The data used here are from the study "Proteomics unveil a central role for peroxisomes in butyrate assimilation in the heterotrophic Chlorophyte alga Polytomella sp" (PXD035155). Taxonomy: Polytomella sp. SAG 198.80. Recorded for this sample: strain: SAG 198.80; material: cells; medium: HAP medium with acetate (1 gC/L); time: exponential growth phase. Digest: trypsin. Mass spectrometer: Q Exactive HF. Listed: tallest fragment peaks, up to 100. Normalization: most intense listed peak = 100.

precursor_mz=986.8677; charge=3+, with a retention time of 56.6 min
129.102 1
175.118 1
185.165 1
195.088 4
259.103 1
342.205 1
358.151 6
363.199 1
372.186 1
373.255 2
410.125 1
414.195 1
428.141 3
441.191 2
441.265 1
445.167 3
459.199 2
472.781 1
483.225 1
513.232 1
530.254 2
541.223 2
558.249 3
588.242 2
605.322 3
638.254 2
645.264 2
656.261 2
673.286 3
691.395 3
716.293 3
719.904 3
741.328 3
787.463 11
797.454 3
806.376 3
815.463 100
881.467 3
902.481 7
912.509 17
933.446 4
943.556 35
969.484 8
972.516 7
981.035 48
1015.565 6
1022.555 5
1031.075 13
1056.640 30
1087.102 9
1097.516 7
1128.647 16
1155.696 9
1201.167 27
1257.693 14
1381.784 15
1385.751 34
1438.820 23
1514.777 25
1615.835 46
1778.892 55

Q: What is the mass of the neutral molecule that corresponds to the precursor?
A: The m/z less the proton mass (1.00728), all multiplied by 3, is 2957.581 Da.

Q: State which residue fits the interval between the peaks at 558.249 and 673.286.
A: The residue mass of aspartate (D) is 115.027, which matches the gap of 115.037.

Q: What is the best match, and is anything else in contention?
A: ADSGNIDILVHSLANGPEVIKPLLETSR [99%]

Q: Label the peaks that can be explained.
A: 175.118 = y1 | 259.103 = SGN internal | 363.199 = y3 | 372.186 = SGNI internal | 428.141 = b5-NH3 | 441.265 = DILV internal | 445.167 = b5 | 530.254 = a6 | 541.223 = b6-NH3 | 558.249 = b6 | 605.322 = y5 | 656.261 = b7-NH3 | 673.286 = b7 | 691.395 = y12²⁺ | 719.904 = y13²⁺ | 797.454 = y7-H2O | 815.463 = y7 | 912.509 = y17²⁺ | 943.556 = y8 | 972.516 = y18-NH3²⁺ | 981.035 = y18²⁺ | 1056.640 = y9 | 1087.102 = y20²⁺ | 1155.696 = y10 | 1201.167 = y22²⁺ | 1257.693 = y23²⁺ | 1381.784 = y12 | 1438.820 = y13